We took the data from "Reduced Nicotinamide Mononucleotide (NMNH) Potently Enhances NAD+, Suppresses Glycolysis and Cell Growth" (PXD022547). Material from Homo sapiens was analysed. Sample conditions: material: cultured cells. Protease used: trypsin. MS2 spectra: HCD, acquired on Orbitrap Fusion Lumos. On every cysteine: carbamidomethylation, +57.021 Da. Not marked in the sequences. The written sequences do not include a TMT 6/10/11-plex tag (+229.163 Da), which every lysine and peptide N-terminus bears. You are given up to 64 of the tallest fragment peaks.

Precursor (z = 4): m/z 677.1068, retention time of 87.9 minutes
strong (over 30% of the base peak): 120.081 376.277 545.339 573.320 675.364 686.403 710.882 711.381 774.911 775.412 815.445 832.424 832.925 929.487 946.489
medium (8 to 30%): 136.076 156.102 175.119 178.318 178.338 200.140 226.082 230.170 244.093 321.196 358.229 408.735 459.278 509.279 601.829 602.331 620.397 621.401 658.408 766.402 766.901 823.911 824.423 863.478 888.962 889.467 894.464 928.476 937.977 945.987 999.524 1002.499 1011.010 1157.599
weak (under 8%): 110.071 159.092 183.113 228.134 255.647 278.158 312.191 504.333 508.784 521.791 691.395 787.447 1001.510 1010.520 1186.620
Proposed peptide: QTNLENLDQAFSVAERDLGVTR (confidence 0.99)
Modified residues: only the fixed ones | Calculated monoisotopic mass: 2704.3983 Da | Intensity explained: 66% | Bonds covered: 14 of 21 | Taxon: Homo sapiens | Neutral mass: 2704.398 Da
Matched peaks:
| m/z | ion |
|---|---|
| 120.081 | F immonium |
| 175.119 | y1 |
| 200.140 | int NL-CO |
| 226.082 | int EN-H2O |
| 228.134 | int NL |
| 230.170 | whole tag |
| 244.093 | int EN |
| 358.229 | b1 |
| 408.735 | y7²⁺ |
| 459.278 | b2 |
| 545.339 | y5 |
| 573.320 | b3 |
| 601.829 | y11²⁺ |
| 602.331 | y11²⁺ M+1 |
| 658.408 | a4 |
| 675.364 | y12²⁺ |
| 686.403 | b4 |
| 710.882 | y13²⁺ |
| 711.381 | y13²⁺ M+1 |
| 766.402 | y14-NH3²⁺ |
| 766.901 | y14-NH3²⁺ M+1 |
| 774.911 | y14²⁺ |
| 787.447 | a5 |
| 815.445 | b5 |
| 823.911 | y15-NH3²⁺ |
| 832.424 | y15²⁺ |
| 832.925 | y15²⁺ M+1 |
| 888.962 | y16²⁺ |
| 929.487 | b6 |
| 945.987 | y17²⁺ |
| 999.524 | y9-NH3 |
| 1001.510 | y18-H2O²⁺ |
| 1157.599 | b8 |